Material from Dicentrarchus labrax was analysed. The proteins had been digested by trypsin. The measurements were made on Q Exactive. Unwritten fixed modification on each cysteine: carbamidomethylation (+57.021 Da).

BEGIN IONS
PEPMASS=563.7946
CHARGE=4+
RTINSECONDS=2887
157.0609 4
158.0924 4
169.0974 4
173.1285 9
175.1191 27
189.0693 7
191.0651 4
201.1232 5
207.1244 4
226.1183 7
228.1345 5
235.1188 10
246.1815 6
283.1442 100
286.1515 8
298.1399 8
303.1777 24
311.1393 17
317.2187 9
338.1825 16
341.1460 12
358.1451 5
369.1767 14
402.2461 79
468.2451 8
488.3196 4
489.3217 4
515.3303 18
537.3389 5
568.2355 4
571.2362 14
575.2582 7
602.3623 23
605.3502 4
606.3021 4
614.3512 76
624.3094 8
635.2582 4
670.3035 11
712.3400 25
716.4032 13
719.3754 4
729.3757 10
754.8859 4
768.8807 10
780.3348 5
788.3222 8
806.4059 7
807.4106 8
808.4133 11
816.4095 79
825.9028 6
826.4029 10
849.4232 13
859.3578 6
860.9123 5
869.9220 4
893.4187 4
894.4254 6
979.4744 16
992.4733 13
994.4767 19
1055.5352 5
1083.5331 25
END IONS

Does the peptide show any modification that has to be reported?
No, none to report.

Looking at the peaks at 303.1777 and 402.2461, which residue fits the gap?
The spacing comes out at 99.0684. That corresponds to valine (V), residue mass 99.0684.

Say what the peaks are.
175.1191 -> y1 +R; 303.1777 -> y2 +Q; 402.2461 -> y3 +V; 515.3303 -> y4 +L; 602.3623 -> y5 +S; 716.4032 -> y6 +N; 624.3094 -> b6; 849.4232 -> b8 +PQ; 1083.5331 -> b10 +PH; 712.3400 -> b13 2+ +PQD; 768.8807 -> b14 2+ +L; 825.9028 -> b15 2+ +N; 158.0924 -> y1-NH3; 286.1515 -> y2-NH3; 606.3021 -> b6-H2O; 860.9123 -> b16-NH3 2+; 1055.5352 -> a10; 341.1460 -> int. PQD; 575.2582 -> int. PHPQD; 826.4029 -> b15 2+ 13C

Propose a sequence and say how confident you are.
1. GPDRPTPQPHPQDLNSLVQR [firm]

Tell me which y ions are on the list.
y1, y2, y3, y4, y5 and y6.

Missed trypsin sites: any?
It has none.

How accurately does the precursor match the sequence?
The calculated value is m/z 563.7937, and the resulting error is +1.6 ppm.

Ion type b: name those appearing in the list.
b6, b8, b10, b13, b14 and b15.